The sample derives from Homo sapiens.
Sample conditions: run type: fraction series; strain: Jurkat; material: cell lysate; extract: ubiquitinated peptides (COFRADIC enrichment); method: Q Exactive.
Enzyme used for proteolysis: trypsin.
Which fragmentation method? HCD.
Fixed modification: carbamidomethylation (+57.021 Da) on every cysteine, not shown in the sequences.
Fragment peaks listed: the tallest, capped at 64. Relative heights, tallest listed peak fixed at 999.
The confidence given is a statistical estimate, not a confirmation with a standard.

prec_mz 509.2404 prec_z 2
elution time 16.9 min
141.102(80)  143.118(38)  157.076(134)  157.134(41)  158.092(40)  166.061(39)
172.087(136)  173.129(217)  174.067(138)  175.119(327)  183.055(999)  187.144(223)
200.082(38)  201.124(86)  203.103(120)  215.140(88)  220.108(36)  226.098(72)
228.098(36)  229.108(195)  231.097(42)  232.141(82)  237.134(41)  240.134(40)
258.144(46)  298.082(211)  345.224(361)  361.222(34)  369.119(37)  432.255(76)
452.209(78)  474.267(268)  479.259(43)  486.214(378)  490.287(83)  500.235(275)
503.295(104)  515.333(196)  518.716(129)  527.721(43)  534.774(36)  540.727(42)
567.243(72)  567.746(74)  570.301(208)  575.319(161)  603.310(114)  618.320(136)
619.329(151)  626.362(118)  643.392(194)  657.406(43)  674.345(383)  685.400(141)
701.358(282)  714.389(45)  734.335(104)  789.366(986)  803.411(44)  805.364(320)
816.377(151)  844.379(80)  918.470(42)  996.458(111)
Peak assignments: 158.092 y1-NH3 | 175.119 y1 | 232.141 y2 | 345.224 y3 | 474.267 y4 | 500.235 prec-H2O²⁺ | 603.310 y5 | 674.345 y6 | 789.366 y7
Candidate peptides:
1. [+42.0106]-WDAEELGR	0.90
Mods: acetylation on the N-terminus; Chemical formula: C44H64N12O16; Precursor error: +9.7 ppm; Backbone bonds with an ion: 7 of 7; Source protein: NBAS subunit of NRZ tethering complex (NBAS, A2RRP1); Species: Homo sapiens; Order taken from the database: none